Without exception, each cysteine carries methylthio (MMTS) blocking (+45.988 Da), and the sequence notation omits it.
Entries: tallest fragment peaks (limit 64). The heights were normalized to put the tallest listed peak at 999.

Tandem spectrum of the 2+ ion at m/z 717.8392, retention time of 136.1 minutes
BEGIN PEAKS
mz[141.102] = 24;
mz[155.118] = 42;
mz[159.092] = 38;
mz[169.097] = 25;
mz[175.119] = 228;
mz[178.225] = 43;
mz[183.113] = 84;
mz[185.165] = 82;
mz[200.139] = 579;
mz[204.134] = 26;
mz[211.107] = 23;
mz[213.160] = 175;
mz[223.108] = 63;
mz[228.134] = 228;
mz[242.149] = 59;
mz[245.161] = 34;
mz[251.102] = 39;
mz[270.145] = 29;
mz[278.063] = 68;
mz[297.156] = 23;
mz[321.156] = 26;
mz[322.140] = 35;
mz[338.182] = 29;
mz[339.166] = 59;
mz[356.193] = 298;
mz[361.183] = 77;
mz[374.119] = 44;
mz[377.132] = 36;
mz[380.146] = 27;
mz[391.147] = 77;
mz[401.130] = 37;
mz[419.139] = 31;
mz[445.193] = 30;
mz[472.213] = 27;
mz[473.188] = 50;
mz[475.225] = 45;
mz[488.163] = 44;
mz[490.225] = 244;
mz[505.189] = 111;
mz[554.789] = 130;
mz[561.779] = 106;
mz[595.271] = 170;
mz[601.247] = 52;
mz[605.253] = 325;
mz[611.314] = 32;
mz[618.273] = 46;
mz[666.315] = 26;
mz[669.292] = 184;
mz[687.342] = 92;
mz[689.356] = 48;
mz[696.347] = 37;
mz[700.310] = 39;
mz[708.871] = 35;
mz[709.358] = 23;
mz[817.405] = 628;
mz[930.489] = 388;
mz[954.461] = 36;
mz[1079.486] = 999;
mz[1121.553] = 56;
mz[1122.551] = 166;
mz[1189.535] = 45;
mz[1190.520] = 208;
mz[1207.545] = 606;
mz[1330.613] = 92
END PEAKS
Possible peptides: {"NLQCLVIDEADR": "99%"}
Modifications: only the fixed ones
Precursor mass error: -0.3 ppm
Matched intensity: 76%
Bond coverage: 8 of 11
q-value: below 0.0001
Labelled peaks: y1 175.119, internal LV-CO 185.165, a2 200.139, b2-NH3 211.107, internal LV 213.160, b2 228.134, internal LQ 242.149, internal QC 278.063, b3-H2O 338.182, b3-NH3 339.166, b3 356.193, y3 361.183, internal LQC 391.147, y4-H2O 472.213, b4-NH3 488.163, y4 490.225, b4 505.189, y10-H2O²⁺ 595.271, b5-NH3 601.247, y5 605.253, b5 618.273, b6-NH3 700.310, y7 817.405, y8 930.489, y9 1079.486, y10-H2O 1189.535, y10-NH3 1190.520, y10 1207.545

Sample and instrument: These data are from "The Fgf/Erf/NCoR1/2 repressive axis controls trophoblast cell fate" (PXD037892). Taxonomy: Mus musculus. Anti-FLAG M2 co-immunoprecipitation from nuclear extracts of Tbl1x-3xFlag trophoblast stem cells; on-bead trypsin/LysC digestion; nano RSLC coupled to Orbitrap Fusion Lumos or Q Exactive HF. Sample conditions: strain: TSGFP trophoblast stem cell line; material: trophoblast stem cells; genotype: Tbl1x-3xFlag overexpression; treatment: PD0325901; dose: 3 µM; extract: anti-FLAG co-immunoprecipitation of nuclear extract, on-bead digest; method: Orbitrap Fusion Lumos. Cleaved with trypsin. Fragmentation | HCD.